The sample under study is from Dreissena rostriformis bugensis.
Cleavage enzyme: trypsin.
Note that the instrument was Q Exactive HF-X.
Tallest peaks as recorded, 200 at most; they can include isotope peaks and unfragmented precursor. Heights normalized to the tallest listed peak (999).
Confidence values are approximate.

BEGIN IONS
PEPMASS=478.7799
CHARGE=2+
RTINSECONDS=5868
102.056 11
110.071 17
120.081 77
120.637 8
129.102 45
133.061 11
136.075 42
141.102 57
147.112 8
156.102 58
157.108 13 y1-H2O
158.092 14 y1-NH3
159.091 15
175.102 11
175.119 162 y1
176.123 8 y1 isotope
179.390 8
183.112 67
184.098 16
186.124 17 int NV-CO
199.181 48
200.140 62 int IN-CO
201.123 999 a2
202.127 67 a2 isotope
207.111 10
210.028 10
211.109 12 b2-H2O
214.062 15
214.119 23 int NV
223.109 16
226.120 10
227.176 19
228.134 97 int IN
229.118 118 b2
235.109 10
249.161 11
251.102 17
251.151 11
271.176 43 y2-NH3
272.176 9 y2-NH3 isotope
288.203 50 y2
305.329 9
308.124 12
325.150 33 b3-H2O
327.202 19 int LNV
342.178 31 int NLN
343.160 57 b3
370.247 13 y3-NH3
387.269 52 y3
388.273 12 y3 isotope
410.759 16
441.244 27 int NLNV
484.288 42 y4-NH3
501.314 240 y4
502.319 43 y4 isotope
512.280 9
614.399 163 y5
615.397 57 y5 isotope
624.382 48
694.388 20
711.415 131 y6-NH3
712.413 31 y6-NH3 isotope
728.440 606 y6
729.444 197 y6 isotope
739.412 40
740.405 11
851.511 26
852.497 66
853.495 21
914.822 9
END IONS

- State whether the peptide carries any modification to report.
  Modifications to report: none.

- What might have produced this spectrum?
  DINLNVLR (0.99)

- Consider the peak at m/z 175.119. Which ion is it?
  m/z 175.119 is due to y1, that is, the last residue (R), charge 1+.

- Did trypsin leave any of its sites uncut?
  Missed cleavages: none.

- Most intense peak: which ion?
  The peak at m/z 201.123 is the ion a2, which here means the first 2 residues (DI), charge 1+, minus CO.